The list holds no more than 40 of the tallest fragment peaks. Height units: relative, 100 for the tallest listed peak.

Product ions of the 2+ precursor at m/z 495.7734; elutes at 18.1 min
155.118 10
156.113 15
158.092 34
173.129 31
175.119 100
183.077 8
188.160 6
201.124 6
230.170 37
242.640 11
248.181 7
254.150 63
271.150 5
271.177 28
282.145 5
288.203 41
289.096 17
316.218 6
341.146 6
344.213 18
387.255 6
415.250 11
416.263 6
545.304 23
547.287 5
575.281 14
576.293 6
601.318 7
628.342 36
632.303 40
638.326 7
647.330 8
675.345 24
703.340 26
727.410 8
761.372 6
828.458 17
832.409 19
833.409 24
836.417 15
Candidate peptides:
  [TMT6plex]-NAC[Carbamidomethyl]GALR [99%]
Calculated monoisotopic mass: 989.5279 Da; Mass error: +4.3 ppm; Share of listed intensity explained: 56%; Protein: Plakophilin-4 (Pkp4, Q68FH0); Protein's organism: Mus musculus
Assignments:
155.118 10 ?
156.113 15 ?
158.092 34 y1-NH3
173.129 31 ?
175.119 100 y1
183.077 8 ?
188.160 6 ?
201.124 6 ?
230.170 37 whole tag
242.640 11 ?
248.181 7 ?
254.150 63 ?
271.150 5 ?
271.177 28 y2-NH3
282.145 5 ?
288.203 41 y2
289.096 17 internal AC[Carbamidomethyl]G
316.218 6 a1
341.146 6 ?
344.213 18 b1
387.255 6 a2
415.250 11 b2
416.263 6 y4
545.304 23 ?
547.287 5 a3
575.281 14 b3
576.293 6 y5
601.318 7 ?
628.342 36 ?
632.303 40 b4
638.326 7 ?
647.330 8 y6
675.345 24 a5
703.340 26 b5
727.410 8 ?
761.372 6 ?
828.458 17 ?
832.409 19 ?
833.409 24 ?
836.417 15 ?

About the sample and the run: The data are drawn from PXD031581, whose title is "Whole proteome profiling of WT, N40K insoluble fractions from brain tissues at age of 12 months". The biological source of the sample is Mus musculus. Recorded for this sample: run type: fraction series; material: hippocampus; time: 12 months of age; extract: RIPA-insoluble fraction (8 M urea, 2% SDS); tmt mix: wild type and N40K transgenic; fraction: 33. The enzyme used for digestion was trypsin. Run on Q Exactive HF, fragmented with HCD.